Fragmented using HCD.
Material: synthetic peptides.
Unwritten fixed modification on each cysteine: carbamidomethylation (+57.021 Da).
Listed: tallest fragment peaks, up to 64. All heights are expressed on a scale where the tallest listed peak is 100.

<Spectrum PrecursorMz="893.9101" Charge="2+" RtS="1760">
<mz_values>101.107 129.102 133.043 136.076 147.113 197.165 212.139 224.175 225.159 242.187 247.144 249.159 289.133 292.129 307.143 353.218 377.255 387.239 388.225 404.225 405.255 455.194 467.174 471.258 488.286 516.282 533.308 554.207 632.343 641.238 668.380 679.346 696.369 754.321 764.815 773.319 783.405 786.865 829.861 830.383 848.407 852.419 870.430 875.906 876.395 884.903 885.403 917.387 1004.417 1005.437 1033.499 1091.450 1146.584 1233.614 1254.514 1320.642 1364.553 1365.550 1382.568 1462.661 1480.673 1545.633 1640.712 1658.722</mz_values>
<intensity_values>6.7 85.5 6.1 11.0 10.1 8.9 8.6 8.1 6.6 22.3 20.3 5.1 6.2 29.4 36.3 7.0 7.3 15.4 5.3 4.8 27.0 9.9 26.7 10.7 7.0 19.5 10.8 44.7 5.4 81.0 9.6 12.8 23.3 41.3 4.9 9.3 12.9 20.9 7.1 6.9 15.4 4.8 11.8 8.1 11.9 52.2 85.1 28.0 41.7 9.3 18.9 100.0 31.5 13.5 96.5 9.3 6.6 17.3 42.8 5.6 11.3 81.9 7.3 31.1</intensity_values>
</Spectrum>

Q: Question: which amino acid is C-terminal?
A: Lysine (K)

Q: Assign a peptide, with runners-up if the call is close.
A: KLYQYSSYLSSCCK 99%

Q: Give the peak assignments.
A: 1091.450 (y9) | 1254.514 (y10) | 129.102 (y1-H2O) | 885.403 (p-NH3++) | 1545.633 (y12) | 641.238 (y5) | 884.903 (p-H2O++) | 554.207 (y4) | 1382.568 (y11) | 1004.417 (y8) | 754.321 (y6) | 307.143 (y2) | 1146.584 (b9) | 1658.722 (y13) | 292.129 (internal-YQ) | 917.387 (y7) | 405.255 (b3) | 467.174 (y3) | 696.369 (b5) | 242.187 (b2) | 516.282 (b4-NH3) | 1033.499 (b8) | 1365.550 (y11-NH3) | 387.239 (b3-H2O) | 1233.614 (b10) | 783.405 (b6) | 679.346 (b5-NH3) | 870.430 (b7) | 1480.673 (b12) | 136.076 (Y immonium) | 533.308 (b4) | 147.113 (y1) | 455.194 (internal-YQY) | 668.380 (a5) | 773.319 (y12++) | 1320.642 (b11) | 224.175 (b2-H2O) | 1640.712 (b13) | 377.255 (a3) | 829.861 (y13++) | 101.107 (a1) | 225.159 (b2-NH3) | 1364.553 (y11-H2O) | 289.133 (y2-H2O) | 133.043 (C(cam) immonium) | 1462.661 (b12-H2O) | 388.225 (b3-NH3) | 764.815 (y12-NH3++) | 852.419 (b7-H2O)

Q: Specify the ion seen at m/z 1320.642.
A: What appears at m/z 1320.642 is b11, namely the first 11 residues (KLYQYSSYLSS), charge 1+.

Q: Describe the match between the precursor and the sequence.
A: The theoretical m/z is 893.9106, which gives an error of -0.5 ppm.

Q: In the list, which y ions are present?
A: y1, y2, y3, y4, y5, y6, y7, y8, y9, y10, y11, y12 and y13.

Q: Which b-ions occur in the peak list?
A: b2, b3, b4, b5, b6, b7, b8, b9, b10, b11, b12 and b13.